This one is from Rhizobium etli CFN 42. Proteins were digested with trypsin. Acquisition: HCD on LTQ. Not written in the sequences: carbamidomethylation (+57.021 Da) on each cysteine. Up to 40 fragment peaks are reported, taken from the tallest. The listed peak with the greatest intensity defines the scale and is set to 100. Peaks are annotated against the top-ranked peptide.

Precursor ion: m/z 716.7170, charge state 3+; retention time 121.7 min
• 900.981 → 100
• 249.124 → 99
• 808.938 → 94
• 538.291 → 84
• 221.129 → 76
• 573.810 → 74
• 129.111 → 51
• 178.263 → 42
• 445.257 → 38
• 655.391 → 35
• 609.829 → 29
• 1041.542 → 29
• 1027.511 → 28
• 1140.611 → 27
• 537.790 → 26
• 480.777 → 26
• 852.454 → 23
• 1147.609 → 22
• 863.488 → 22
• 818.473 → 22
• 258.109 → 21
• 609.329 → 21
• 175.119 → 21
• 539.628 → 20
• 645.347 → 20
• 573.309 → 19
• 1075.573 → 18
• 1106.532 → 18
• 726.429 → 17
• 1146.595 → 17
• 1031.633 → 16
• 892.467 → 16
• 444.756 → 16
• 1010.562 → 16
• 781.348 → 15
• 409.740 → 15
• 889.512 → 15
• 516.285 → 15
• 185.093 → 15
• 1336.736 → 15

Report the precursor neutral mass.
2147.129 Da, from (m/z − 1.00728) × 3.

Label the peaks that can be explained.
- y(1), 175.119
- y(7), 655.391
- y(8), 726.429
- y(9), 863.488
- y(10), 1010.562
- y(11), 1147.609
- y(16)++, 808.938
- y(17)++, 852.454
- y(18)++, 900.981
- b(2), 249.124
- y(18)-NH3++, 892.467
- a(2), 221.129
- internal PS, 185.093

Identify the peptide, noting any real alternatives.
1. TFVPSPGTITHFHAPGGLGVR - very strong